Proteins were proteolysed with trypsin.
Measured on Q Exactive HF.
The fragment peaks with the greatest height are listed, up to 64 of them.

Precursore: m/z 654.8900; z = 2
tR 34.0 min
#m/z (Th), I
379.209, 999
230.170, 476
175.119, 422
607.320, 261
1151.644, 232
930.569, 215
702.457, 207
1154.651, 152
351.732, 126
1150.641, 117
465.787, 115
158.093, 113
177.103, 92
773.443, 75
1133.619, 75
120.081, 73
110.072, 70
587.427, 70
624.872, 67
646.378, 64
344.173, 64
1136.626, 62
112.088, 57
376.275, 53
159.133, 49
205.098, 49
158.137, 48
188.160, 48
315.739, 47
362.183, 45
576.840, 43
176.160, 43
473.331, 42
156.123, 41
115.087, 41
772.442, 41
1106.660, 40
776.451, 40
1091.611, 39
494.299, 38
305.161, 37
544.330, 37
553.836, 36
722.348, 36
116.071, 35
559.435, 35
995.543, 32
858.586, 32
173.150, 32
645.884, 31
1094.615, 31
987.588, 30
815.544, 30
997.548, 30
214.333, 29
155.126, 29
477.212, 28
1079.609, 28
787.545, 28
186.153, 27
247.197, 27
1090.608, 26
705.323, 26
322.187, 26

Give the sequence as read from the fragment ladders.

The uncharged mass of the precursor at m/z 654.8900 (2+) is 1307.765 Da.

The y series goes from the C-terminus, and its starting value is water plus a proton (19.018):
y1 175.119: +156.101 = R
y2 322.187: +147.068 = F
y3 379.209: +57.022 = G
y5 607.320: +228.111 = perhaps D + L/I, or E + V, or M + P (order unknown)
y6 722.348: +115.028 = D
How far from the last y ion to MH+? 586.42 = K(+229.16) with the terminal +229.16

With a proton (1.007) as the starting point, the b ladder from the N-terminus reads:
b1 587.427: +586.420 = K(+229.16) with the terminal +229.16
b2 702.457: +115.030 = D
b3 815.544: +113.087 = L/I
b4 930.569: +115.025 = D
b5 987.588: +57.019 = G
Remaining mass between the last b ion and MH+ - H2O: 303.17 = perhaps F + R (order unknown)

This spectrum was matched to [TMT6plex]-K[TMT6plex]DLDGFR, which has a computed mass of 1307.760 Da. Telling L from I takes more than these masses.

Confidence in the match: 99%
Annotation: 175.12 = y1, 322.19 = y2, 379.21 = y3, 607.32 = y5, 722.35 = y6, 587.43 = b1, 702.46 = b2, 815.54 = b3, 930.57 = b4, 465.79 = b4²⁺, 987.59 = b5, 494.30 = b5²⁺, 158.09 = y1-NH3, 305.16 = y2-NH3, 362.18 = y3-NH3, 477.21 = y4-NH3, 705.32 = y6-NH3, 559.44 = a1, 787.55 = a3, 645.88 = p-H2O²⁺, 646.38 = p-NH3²⁺, 177.10 = int(GF-CO), 205.10 = int(GF), 112.09 = imm R-NH3, 120.08 = imm F, 230.17 = tag ion